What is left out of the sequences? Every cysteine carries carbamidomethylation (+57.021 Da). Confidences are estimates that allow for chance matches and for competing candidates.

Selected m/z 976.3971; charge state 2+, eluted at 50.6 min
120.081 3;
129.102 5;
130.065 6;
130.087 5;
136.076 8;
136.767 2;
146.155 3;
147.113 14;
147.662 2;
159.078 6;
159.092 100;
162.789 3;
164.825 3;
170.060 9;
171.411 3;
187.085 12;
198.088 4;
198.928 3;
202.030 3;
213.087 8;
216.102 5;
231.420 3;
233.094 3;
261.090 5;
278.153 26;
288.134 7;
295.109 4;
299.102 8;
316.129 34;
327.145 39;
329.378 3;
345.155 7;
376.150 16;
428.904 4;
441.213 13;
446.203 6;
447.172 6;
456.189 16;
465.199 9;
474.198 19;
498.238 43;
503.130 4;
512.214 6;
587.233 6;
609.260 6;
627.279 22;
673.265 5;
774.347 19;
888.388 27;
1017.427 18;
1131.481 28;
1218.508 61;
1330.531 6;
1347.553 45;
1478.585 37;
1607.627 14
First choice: GTWEMESNENFEGYMK [secure, 99%]
Calculated monoisotopic mass: 1950.7764 Da
Precursor error: +1.7 ppm
Matched intensity: 84%
Backbone bonds with an ion: 14 of 15
Source protein: Retinol-binding protein 2 (RBP2, P50120)
Location: 7-22
Species: Homo sapiens
Order not fixed by the main ion series: G1-T2
Peaks accounted for:
159.09	immonium W
1218.51	y10
1347.55	y11
498.24	y4
327.15	b3-18
1478.59	y12
316.13	internal WE
1131.48	y9
888.39	y7
278.15	y2
627.28	y5
474.20	b4
774.35	y6
1017.43	y8
456.19	b4-18
147.11	y1
1607.63	y13
441.21	y3
136.08	immonium Y
288.13	internal TW
345.16	b3
159.08	b2
447.17	internal WEM
1330.53	y11-17
587.23	b5-18
609.26	y5-18
446.20	a4
129.10	y1-18
261.09	internal EM
130.09	y1-17
295.11	internal YM
233.09	internal EM-28
120.08	immonium F

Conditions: Sample origin: Homo sapiens. Precursors were fragmented using HCD.